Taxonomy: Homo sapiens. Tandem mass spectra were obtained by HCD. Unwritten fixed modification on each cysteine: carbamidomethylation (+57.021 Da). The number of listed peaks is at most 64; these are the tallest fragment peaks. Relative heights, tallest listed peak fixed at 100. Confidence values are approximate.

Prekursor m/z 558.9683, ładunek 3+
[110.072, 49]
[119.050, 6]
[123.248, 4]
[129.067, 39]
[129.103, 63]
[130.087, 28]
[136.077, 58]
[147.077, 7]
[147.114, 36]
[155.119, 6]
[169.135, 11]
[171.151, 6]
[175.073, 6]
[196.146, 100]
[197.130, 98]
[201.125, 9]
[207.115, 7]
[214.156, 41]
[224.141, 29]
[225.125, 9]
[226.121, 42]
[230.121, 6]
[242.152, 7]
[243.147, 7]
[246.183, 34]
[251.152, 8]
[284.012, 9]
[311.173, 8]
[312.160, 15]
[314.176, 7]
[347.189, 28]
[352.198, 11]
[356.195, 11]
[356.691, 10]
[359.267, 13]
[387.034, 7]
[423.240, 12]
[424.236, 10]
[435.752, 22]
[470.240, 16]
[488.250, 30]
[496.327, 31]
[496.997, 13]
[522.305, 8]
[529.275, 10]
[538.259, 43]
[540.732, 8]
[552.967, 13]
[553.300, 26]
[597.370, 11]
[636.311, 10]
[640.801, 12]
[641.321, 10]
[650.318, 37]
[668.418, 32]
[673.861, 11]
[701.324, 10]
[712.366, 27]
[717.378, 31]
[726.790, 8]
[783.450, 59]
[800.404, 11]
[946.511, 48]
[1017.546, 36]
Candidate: QSKWKAYDATHLVK [very likely, 90%]
Modified residues: none
Molecular formula: C77H119N21O21
Explained intensity: 42%
Bonds covered: 9 of 13
Source protein: S-formylglutathione hydrolase (ESD, P10768)
Protein positions: 196-209
Measured neutral mass: 1673.883 Da
Order taken from the database: Q1-K5
Assigned peaks: 147.114 -> y1+ +K, 246.183 -> y2+ +V, 359.267 -> y3+ +L, 496.327 -> y4+ +H, 597.370 -> y5+ +T, 668.418 -> y6+ +A, 783.450 -> y7+ +D, 946.511 -> y8+ +Y, 1017.546 -> y9+ +A, 129.103 -> y1-H2O+, 130.087 -> y1-NH3+, 356.691 -> b6-NH3++, 650.318 -> b11-NH3++, 552.967 -> precursor-H2O+++, 553.300 -> precursor-NH3+++, 352.198 -> THL internal, 423.240 -> ATHL internal, 110.072 -> Imm-H, 136.077 -> Imm-Y